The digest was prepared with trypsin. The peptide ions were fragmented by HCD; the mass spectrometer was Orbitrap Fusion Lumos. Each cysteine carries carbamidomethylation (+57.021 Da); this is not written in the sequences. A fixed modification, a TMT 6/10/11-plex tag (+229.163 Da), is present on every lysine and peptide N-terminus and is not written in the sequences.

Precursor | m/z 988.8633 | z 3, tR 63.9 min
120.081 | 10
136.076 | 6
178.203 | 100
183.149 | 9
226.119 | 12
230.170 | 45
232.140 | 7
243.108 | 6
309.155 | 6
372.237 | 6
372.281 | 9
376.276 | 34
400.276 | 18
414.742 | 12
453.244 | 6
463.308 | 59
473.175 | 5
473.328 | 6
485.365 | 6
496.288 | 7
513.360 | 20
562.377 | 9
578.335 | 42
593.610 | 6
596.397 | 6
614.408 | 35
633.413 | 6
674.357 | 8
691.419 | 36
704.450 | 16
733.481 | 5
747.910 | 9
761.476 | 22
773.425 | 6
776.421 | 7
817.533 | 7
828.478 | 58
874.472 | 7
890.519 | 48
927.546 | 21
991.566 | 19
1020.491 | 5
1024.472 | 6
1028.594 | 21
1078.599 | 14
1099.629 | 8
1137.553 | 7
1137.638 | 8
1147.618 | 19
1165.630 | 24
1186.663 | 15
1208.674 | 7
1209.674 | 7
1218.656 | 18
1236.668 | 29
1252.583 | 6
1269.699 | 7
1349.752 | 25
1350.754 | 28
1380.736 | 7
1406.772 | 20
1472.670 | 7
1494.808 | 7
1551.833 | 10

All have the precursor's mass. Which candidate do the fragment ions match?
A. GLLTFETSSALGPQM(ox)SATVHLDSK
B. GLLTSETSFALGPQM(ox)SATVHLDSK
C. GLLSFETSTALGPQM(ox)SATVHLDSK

GLLTFETSSALGPQM(ox)SATVHLDSK, choice A.

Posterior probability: 0.99
Fragment annotation: y1 376.276, y2 463.308, y3 578.335, y4 691.419, y5 828.478, y5++ 414.742, y6 927.546, y7 1028.594, y8 1099.629, y9 1186.663, b2 400.276, b3 513.360, b4 614.408, b5 761.476, b6 890.519, b7 991.566, b8 1078.599, b9 1165.630, b10 1236.668, b11 1349.752, b12 1406.772, y10-CH4SO 1269.699, y12-CH4SO 1494.808, y13-CH4SO 1551.833, b4-H2O 596.397, b9-H2O 1147.618, b10-H2O 1218.656, a2 372.281, a3 485.365, a5 733.481, a9 1137.638, a10 1208.674, internal-PQ 226.119, imm. F 120.081, cleaved tag 230.170, a10 isotope 1209.674, b11 isotope 1350.754